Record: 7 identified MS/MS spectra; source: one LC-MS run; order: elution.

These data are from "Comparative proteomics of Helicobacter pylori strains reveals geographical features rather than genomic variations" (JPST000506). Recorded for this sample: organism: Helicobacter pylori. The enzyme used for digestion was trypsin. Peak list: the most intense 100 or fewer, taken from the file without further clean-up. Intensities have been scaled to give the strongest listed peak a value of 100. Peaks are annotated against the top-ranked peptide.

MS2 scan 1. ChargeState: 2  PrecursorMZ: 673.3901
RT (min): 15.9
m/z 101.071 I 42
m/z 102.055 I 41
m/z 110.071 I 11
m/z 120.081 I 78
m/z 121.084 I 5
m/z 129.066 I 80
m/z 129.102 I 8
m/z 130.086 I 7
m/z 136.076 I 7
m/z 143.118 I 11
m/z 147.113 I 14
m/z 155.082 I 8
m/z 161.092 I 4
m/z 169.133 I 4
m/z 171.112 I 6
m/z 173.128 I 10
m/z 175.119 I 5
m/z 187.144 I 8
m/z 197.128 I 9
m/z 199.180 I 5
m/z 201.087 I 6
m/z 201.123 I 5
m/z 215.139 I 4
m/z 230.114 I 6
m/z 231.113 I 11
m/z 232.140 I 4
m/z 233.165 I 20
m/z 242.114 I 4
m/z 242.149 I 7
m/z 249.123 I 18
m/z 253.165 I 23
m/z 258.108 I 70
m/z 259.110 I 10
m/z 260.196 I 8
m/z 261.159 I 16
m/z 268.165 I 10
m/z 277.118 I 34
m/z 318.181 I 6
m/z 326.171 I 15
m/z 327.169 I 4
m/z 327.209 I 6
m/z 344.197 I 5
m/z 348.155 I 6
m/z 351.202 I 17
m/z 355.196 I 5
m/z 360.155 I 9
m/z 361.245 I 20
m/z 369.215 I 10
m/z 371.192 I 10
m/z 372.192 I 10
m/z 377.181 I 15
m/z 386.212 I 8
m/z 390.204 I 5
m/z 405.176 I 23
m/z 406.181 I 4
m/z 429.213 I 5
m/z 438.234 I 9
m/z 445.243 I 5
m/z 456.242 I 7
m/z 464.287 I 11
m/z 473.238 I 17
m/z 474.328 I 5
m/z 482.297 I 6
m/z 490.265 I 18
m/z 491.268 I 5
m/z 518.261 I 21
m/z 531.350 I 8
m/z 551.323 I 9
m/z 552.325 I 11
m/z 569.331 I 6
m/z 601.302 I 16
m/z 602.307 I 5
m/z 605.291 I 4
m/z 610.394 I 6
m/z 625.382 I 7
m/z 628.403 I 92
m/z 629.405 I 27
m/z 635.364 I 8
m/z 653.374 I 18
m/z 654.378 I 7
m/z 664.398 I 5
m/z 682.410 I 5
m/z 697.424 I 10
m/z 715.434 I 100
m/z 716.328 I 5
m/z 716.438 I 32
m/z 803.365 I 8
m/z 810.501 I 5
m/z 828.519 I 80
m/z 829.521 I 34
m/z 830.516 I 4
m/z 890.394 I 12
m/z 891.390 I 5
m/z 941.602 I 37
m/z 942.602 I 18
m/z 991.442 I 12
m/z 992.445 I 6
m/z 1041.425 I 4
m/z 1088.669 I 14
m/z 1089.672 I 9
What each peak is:
  147.113 y1 +K
  260.196 y2 +I
  361.245 y3 +T
  474.328 y4 +L
  531.350 y5 +G
  628.403 y6 +P
  715.434 y7 +S
  828.519 y8 +I
  941.602 y9 +L
  1088.669 y10 +F
  129.066 b2 +GA
  258.108 b3 +E
  405.176 b4 +F
  518.261 b5 +L
  129.102 y1-H2O
  130.086 y1-NH3
  610.394 y6-H2O
  697.424 y7-H2O
  810.501 y8-H2O
  101.071 a2
  230.114 a3
  377.181 a4
  490.265 a5
  143.118 internal GL-CO
  155.082 internal PG
  171.112 internal GL
  173.128 internal IS-CO
  187.144 internal LT-CO
  197.128 internal LT-H2O
  201.087 internal AE
  201.123 internal IS
  215.139 internal LT
  233.165 internal FL-CO
  242.114 internal SPG
  249.123 internal EF-CO
  261.159 internal FL
  268.165 internal PGL
  277.118 internal EF
  348.155 internal AEF
  355.196 internal ISPG
  369.215 internal PGLT
  372.192 internal EFL-H2O
  390.204 internal EFL
  482.297 internal PGLTI
  102.055 immonium E
  120.081 immonium F
  121.084 immonium F isotope
  259.110 b3 isotope
  406.181 b4 isotope
  491.268 a5 isotope
  629.405 y6 isotope
  716.438 y7 isotope
  829.521 y8 isotope
  942.602 y9 isotope
  1089.672 y10 isotope
Candidate sequences:
#1 GAEFLISPGLTIK (0.99)
Mods: none | Share of listed intensity explained: 76% | Bond coverage: 11 of 12 | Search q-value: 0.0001 | Neutral mass: 1344.766 Da

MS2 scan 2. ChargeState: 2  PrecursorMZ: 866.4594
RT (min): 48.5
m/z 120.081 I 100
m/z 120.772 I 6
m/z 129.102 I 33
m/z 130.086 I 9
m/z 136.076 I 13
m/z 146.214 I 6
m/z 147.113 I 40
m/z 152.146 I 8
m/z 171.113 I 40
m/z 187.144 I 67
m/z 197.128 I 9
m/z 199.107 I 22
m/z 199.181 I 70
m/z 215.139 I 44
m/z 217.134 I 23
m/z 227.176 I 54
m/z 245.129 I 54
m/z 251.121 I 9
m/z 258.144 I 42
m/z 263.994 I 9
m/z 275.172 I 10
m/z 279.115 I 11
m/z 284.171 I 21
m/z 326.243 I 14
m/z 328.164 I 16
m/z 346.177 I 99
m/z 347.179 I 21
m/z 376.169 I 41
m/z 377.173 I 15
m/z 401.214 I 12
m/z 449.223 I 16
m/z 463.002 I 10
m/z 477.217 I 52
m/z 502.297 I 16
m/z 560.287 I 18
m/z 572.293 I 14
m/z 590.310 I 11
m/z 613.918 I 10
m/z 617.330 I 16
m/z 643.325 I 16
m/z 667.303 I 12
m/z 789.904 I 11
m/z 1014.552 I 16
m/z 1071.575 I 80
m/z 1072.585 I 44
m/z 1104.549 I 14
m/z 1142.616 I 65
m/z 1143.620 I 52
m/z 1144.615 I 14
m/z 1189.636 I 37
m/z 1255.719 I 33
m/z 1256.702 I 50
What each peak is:
  147.113 y1 +K
  275.172 y2 +Q
  502.297 y4 +NI
  617.330 y5 +D
  1014.552 y9
  1071.575 y10 +G
  1142.616 y11 +A
  1255.719 y12 +L
  199.107 b2 +TP
  346.177 b3 +F
  477.217 b4 +M
  590.310 b5 +L
  129.102 y1-H2O
  130.086 y1-NH3
  258.144 y2-NH3
  328.164 b3-H2O
  572.293 b5-H2O
  643.325 b6-H2O
  171.113 a2
  449.223 a4
  217.134 internal PF-CO
  245.129 internal PF
  251.121 internal FM-CO
  279.115 internal FM
  376.169 internal PFM
  560.287 internal PFMLA
  120.081 immonium F
  347.179 b3 isotope
  377.173 internal PFM isotope
  1072.585 y10 isotope
  1143.620 y11 isotope
  1144.615 y11 2nd isotope
Candidate sequences:
#1 TPFMLAGGLNLDNIQK (0.99)
Mods: none | Share of listed intensity explained: 69% | Bond coverage: 10 of 15 | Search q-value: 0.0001 | Neutral mass: 1730.904 Da

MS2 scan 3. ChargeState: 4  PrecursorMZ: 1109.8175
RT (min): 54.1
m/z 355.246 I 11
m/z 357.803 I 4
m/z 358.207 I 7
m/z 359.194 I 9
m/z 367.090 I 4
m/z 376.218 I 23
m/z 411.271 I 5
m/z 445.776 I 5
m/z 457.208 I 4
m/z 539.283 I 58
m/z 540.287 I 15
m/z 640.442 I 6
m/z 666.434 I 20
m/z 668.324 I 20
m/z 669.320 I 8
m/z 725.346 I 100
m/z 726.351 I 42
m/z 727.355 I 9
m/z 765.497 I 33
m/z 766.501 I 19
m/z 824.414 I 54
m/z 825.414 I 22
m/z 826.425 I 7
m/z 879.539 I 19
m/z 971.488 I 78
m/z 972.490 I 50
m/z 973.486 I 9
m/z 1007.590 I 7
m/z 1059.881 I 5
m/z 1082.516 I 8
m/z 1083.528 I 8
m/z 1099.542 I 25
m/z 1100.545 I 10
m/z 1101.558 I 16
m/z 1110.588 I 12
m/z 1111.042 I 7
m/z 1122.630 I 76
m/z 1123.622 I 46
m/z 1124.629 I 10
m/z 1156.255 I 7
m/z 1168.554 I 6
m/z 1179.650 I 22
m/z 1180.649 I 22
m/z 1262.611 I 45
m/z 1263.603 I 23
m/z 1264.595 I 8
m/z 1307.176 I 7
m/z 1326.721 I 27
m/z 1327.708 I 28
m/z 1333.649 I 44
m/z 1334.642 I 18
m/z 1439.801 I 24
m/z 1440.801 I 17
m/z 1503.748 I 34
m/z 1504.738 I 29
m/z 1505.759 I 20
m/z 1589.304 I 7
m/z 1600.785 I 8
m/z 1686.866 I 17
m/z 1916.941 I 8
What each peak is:
  376.218 y3 +QTK
  539.283 y4 +Y
  668.324 y5 +E
  725.346 y6 +G
  824.414 y7 +V
  971.488 y8 +F
  1099.542 y9 +Q
  1262.611 y10 +Y
  1333.649 y11 +A
  1503.748 y13 +AV
  1307.176 y23 2+
  355.246 b3 +VRV
  666.434 b6 +PTI
  765.497 b7 +V
  879.539 b8 +N
  1007.590 b9 +Q
  1122.630 b10 +D
  1179.650 b11 +G
  1326.721 b12 +F
  1439.801 b13 +L
  1686.866 b15 +C(+57.02)S
  358.207 y3-H2O
  359.194 y3-NH3
  1082.516 y9-NH3
  1600.785 y14-H2O
  457.208 internal VNQD
  540.287 y4 isotope
  726.351 y6 isotope
  727.355 y6 2nd isotope
  766.501 b7 isotope
  825.414 y7 isotope
  826.425 y7 2nd isotope
  972.490 y8 isotope
  973.486 y8 2nd isotope
  1083.528 y9-NH3 isotope
  1100.545 y9 isotope
  1180.649 b11 isotope
  1334.642 y11 isotope
  1440.801 b13 isotope
Candidate sequences:
#1 VRVPTIVNQDGFLC(+57.02)SHTVQNVRPLSDAVAYQFVGEYQTK (0.99)
Mods: carbamidomethylation on C14 | Share of listed intensity explained: 80% | Bond coverage: 21 of 38 | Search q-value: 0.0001 | Neutral mass: 4435.241 Da

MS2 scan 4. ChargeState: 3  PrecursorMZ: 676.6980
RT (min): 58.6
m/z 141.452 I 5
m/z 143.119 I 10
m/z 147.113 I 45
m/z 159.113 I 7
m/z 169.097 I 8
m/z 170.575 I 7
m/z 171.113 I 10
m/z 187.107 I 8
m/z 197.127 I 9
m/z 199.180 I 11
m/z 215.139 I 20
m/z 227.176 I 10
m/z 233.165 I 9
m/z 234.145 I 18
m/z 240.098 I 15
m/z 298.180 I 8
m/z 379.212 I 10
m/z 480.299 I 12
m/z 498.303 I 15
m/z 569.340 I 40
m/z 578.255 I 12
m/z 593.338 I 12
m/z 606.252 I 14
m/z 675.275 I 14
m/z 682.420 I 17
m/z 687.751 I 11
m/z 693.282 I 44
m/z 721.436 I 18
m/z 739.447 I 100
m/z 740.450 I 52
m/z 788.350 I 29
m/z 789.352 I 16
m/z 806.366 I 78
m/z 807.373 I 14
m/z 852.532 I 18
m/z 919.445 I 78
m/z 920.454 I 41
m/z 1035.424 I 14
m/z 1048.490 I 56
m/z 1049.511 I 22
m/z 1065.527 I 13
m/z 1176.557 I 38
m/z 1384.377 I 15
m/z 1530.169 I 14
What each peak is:
  147.113 y1 +K
  498.303 y4 +HTL
  569.340 y5 +A
  682.420 y6 +I
  739.447 y7 +G
  852.532 y8 +L
  606.252 b5
  693.282 b6 +S
  806.366 b7 +L
  919.445 b8 +L
  1048.490 b9 +E
  1176.557 b10 +Q
  480.299 y4-H2O
  721.436 y7-H2O
  788.350 b7-H2O
  578.255 a5
  143.119 internal LG-CO
  171.113 internal LG
  197.127 internal TL-H2O
  199.180 internal LL-CO
  215.139 internal TL
  227.176 internal LL
  740.450 y7 isotope
  789.352 b7-H2O isotope
  807.373 b7 isotope
  920.454 b8 isotope
Candidate sequences:
#1 (-17.03)-QEIDHSLLEQLGIAHTLK (0.99)
Mods: cyclisation to pyroglutamate on the N-terminus | Share of listed intensity explained: 79% | Bond coverage: 11 of 17 | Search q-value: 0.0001 | Neutral mass: 2027.072 Da

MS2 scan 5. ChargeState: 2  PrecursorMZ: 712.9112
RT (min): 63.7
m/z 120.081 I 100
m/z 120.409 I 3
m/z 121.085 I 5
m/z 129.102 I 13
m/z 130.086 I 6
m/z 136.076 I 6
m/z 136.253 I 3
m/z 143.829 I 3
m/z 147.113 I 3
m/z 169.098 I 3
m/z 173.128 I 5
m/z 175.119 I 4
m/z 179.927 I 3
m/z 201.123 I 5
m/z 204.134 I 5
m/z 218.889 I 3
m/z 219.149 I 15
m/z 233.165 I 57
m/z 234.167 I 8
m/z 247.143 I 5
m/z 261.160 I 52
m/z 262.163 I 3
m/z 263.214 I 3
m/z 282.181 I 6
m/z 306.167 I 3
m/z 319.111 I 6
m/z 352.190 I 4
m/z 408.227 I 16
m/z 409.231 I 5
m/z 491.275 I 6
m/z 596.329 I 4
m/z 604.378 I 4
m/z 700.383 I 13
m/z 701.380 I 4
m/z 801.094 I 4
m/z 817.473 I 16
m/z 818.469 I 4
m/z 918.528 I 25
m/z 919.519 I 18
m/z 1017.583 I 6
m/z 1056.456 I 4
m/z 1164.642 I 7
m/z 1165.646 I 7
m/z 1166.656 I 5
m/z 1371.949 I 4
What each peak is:
  147.113 y1 +K
  204.134 y2 +G
  491.275 y5 +SSL
  604.378 y6 +L
  817.473 y9 +GGV
  918.528 y10 +T
  1017.583 y11 +V
  1164.642 y12 +F
  261.160 b2 +FI
  408.227 b3 +F
  129.102 y1-H2O
  130.086 y1-NH3
  233.165 a2
  173.128 internal VT-CO
  201.123 internal VT
  219.149 internal FV-CO
  247.143 internal FV
  120.081 immonium F
  121.085 immonium F isotope
  234.167 a2 isotope
  262.163 b2 isotope
  409.231 b3 isotope
  1165.646 y12 isotope
  1166.656 y12 2nd isotope
Candidate sequences:
#1 FIFVTGGVLSSLGK (0.99)
Mods: none | Share of listed intensity explained: 78% | Bond coverage: 8 of 13 | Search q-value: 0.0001 | Neutral mass: 1423.808 Da

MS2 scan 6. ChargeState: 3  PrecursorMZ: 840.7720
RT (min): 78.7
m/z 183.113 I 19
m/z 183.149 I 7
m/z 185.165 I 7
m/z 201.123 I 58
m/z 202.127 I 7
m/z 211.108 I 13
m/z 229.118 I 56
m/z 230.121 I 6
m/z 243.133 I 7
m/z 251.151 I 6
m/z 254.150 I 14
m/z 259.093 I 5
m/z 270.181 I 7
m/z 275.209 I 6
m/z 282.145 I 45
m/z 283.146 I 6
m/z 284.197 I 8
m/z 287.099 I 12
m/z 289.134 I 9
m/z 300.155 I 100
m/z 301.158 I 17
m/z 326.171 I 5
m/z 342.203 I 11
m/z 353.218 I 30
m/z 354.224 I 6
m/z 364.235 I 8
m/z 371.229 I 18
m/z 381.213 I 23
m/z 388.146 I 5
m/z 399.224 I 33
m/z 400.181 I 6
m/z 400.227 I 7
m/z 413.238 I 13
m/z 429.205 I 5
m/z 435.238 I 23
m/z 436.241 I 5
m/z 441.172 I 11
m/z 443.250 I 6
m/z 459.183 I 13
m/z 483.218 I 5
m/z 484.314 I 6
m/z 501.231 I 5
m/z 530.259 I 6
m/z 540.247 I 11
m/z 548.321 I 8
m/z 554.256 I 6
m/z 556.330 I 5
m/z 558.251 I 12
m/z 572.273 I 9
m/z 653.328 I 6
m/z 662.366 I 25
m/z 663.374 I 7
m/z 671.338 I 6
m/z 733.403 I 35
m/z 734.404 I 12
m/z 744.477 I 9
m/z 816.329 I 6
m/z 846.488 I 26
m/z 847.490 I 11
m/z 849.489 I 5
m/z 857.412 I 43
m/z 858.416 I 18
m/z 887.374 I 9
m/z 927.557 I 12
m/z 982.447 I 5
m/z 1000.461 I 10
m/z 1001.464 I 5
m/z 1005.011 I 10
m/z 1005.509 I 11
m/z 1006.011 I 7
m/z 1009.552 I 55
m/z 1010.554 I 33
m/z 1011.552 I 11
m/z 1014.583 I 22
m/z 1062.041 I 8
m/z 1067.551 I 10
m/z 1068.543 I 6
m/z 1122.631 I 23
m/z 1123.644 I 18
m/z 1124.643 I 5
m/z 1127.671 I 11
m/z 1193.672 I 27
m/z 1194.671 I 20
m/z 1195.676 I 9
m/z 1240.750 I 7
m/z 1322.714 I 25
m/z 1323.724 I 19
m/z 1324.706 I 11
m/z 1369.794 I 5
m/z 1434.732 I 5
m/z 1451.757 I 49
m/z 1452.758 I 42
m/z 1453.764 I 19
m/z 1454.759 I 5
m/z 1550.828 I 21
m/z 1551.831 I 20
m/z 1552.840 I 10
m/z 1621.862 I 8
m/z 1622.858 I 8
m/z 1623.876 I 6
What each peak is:
  275.209 y2 +KK
  435.238 y3 +C(+57.02)
  548.321 y4 +I
  662.366 y5 +N
  733.403 y6 +A
  846.488 y7 +L
  1009.552 y8 +Y
  1122.631 y9 +I
  1193.672 y10 +A
  1322.714 y11 +E
  1451.757 y12 +E
  1550.828 y13 +V
  1621.862 y14 +A
  1005.011 y19 2+
  229.118 b2 +EV
  300.155 b3 +A
  399.224 b4 +V
  1434.732 y12-NH3
  211.108 b2-H2O
  282.145 b3-H2O
  381.213 b4-H2O
  201.123 a2
  371.229 a4
  259.093 internal EE
  270.181 internal VAV
  284.197 internal AVL
  287.099 internal GGGD
  289.134 internal C(+57.02)K
  202.127 a2 isotope
  230.121 b2 isotope
  283.146 b3-H2O isotope
  301.158 b3 isotope
  400.227 b4 isotope
  436.241 y3 isotope
  663.374 y5 isotope
  734.404 y6 isotope
  847.490 y7 isotope
  1005.509 y19 2+ isotope
  1006.011 y19 2+ 2nd isotope
  1010.554 y8 isotope
  1011.552 y8 2nd isotope
  1123.644 y9 isotope
  1124.643 y9 2nd isotope
  1194.671 y10 isotope
  1195.676 y10 2nd isotope
  1323.724 y11 isotope
  1452.758 y12 isotope
  1453.764 y12 2nd isotope
  1454.759 y12 3rd isotope
  1551.831 y13 isotope
  1552.840 y13 2nd isotope
  1622.858 y14 isotope
Candidate sequences:
#1 EVAVLGGGDTAVEEAIYLANIC(+57.02)KK (0.99)
Mods: carbamidomethylation on C22 | Share of listed intensity explained: 69% | Bond coverage: 17 of 23 | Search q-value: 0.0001 | Neutral mass: 2519.294 Da

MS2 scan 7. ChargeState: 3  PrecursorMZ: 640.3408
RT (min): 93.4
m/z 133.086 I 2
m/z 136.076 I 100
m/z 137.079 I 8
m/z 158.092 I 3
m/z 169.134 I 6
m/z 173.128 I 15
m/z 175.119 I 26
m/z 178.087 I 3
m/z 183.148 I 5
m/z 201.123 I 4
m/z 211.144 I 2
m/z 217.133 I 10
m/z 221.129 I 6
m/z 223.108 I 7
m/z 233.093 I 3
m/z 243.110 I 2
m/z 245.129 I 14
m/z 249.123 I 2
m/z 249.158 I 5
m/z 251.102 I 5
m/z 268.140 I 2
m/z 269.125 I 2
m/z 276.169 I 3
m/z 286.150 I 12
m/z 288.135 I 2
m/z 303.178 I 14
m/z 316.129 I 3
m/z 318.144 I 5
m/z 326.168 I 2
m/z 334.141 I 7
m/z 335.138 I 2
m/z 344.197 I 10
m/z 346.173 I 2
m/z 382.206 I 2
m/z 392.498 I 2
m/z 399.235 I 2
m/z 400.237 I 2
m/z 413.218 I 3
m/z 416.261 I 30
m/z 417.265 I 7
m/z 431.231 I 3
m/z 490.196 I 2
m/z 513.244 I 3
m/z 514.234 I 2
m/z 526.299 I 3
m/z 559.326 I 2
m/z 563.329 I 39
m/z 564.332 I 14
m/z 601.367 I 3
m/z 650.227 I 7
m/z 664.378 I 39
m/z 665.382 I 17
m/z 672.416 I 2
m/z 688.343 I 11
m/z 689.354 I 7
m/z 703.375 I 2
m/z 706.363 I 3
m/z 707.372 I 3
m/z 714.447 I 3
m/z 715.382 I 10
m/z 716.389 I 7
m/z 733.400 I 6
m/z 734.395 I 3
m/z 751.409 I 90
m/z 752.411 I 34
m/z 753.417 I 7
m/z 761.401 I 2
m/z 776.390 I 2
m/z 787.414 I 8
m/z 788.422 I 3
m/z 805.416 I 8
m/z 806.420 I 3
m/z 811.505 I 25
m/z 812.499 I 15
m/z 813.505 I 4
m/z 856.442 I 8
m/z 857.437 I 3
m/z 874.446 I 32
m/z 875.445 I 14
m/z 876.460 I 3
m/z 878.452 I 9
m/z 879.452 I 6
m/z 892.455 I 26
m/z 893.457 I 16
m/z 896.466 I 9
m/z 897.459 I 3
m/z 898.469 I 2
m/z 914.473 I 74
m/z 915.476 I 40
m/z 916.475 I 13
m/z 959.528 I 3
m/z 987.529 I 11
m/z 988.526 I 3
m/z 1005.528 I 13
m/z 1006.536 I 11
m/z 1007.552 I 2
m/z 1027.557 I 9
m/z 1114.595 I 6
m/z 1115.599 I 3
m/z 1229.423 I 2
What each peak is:
  175.119 y1 +R
  303.178 y2 +Q
  416.261 y3 +L
  563.329 y4 +F
  664.378 y5 +T
  751.409 y6 +S
  914.473 y7 +Y
  1027.557 y8 +I
  1114.595 y9 +S
  334.141 b3 +EGF
  706.363 b6 +KPF
  805.416 b7 +V
  892.455 b8 +S
  158.092 y1-NH3
  286.150 y2-NH3
  399.235 y3-NH3
  733.400 y6-H2O
  896.466 y7-H2O
  316.129 b3-H2O
  223.108 b4-NH3 2+
  688.343 b6-H2O
  787.414 b7-H2O
  874.446 b8-H2O
  987.529 b9-H2O
  173.128 internal SI-CO
  201.123 internal SI
  217.133 internal PF-CO
  221.129 internal TF-CO
  233.093 internal YS-H2O
  245.129 internal PF
  249.123 internal TF
  251.102 internal YS
  276.169 internal FK
  344.197 internal PFV
  431.231 internal PFVS
  707.372 internal PFVSIY
  136.076 immonium Y
  137.079 immonium Y isotope
  417.265 y3 isotope
  564.332 y4 isotope
  665.382 y5 isotope
  752.411 y6 isotope
  753.417 y6 2nd isotope
  788.422 b7-H2O isotope
  806.420 b7 isotope
  875.445 b8-H2O isotope
  893.457 b8 isotope
  915.476 y7 isotope
  916.475 y7 2nd isotope
  988.526 b9-H2O isotope
  1115.599 y9 isotope
Candidate sequences:
#1 EGFKPFVSIYSTFLQR (0.99)
Mods: none | Share of listed intensity explained: 79% | Bond coverage: 11 of 15 | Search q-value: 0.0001 | Neutral mass: 1918.001 Da